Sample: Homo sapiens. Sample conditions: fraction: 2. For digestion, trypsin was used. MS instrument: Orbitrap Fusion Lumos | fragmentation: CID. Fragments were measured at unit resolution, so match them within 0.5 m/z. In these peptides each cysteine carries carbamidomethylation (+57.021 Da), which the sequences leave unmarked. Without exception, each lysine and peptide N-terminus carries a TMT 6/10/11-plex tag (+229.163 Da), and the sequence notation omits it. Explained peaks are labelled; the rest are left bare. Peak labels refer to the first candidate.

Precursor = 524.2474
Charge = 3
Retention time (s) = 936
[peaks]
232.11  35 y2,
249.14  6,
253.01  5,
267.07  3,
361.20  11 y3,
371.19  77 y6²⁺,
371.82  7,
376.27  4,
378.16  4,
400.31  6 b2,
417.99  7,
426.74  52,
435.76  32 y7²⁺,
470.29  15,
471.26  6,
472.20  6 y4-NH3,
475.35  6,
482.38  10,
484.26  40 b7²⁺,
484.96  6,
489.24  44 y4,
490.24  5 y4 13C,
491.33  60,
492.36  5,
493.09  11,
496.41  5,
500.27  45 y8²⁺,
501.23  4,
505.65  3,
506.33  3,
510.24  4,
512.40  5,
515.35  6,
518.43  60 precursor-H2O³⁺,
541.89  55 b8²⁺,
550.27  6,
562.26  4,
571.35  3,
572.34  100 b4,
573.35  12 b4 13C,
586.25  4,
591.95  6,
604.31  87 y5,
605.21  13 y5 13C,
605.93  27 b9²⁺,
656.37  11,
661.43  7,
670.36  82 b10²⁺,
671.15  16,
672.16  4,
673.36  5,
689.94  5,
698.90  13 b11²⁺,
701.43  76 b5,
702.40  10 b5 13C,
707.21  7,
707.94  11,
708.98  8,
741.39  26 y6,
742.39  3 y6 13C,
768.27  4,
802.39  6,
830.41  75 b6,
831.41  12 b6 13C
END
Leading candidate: GIGDEEHDQEGR
Estimated probability: 0.99
Elemental formula: C60[13C]4H100N19[15N]O26 | Error: -1.2 ppm | Share of listed intensity explained: 73% | Backbone bonds with an ion: 9 of 11 | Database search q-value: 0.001 | Source protein: DNA repair nuclease/redox regulator APEX1 (APEX1, P27695) | Position in protein: 145-156 | Organism: Homo sapiens | Neutral mass: 1569.720 Da | Termini: one end was not made by the enzyme | Stretches of unproven order: G1-I2, G3-D4